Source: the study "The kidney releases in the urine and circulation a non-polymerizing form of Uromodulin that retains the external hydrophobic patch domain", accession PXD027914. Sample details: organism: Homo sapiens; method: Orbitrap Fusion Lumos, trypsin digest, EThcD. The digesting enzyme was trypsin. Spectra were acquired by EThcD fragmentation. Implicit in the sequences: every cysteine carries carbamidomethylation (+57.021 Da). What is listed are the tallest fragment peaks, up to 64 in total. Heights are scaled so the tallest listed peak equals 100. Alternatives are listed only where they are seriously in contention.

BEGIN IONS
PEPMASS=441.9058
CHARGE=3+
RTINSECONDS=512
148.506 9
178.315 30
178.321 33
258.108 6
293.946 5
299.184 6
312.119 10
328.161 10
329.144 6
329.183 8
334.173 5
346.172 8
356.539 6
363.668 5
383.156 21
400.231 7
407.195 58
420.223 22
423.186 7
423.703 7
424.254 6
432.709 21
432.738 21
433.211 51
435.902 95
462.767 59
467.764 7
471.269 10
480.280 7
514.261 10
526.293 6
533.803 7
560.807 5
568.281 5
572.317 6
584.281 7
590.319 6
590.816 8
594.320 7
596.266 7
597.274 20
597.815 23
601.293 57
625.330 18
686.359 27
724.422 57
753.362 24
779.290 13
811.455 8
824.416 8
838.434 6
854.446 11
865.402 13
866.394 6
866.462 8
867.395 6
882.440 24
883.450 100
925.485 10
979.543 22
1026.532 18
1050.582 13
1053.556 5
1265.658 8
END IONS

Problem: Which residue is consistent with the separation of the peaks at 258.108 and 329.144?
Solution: The residue matching the gap of 71.036 is alanine (A), residue mass 71.037.

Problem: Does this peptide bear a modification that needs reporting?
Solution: No modifications to list.

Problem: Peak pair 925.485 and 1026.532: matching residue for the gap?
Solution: A residue mass of 101.048, that of threonine (T), matches the observed gap of 101.047.

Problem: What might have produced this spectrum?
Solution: QEAAPSRPATAPK
Match confidence: 99%
Other contenders: none in contention

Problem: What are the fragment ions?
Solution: 435.902 is p-H2O(3+) | 462.767 is y9(2+) | 601.293 is c6 | 724.422 is z7 | 597.815 is c12(2+) | 979.543 is z10 | 383.156 is b4-NH3 | 1026.532 is c10 | 1050.582 is z11 | 854.446 is c8 | 312.119 is b3-NH3 | 514.261 is c5 | 471.269 is z5 | 925.485 is c9 | 346.172 is c3 | 811.455 is z8 | 590.816 is z12(2+) M+1 | 533.803 is y11(2+) | 400.231 is z4 | 590.319 is z12(2+) | 299.184 is z3 | 329.144 is b3 | 258.108 is b2

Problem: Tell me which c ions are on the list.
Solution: c3, c5, c6, c8, c9, c10 and c12.

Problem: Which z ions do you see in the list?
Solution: z3, z4, z5, z7, z8, z10, z11 and z12.

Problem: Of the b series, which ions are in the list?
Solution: b2 and b3.

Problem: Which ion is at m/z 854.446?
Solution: m/z 854.446 corresponds to c8, i.e. the first 8 residues (QEAAPSRP), charge 1+.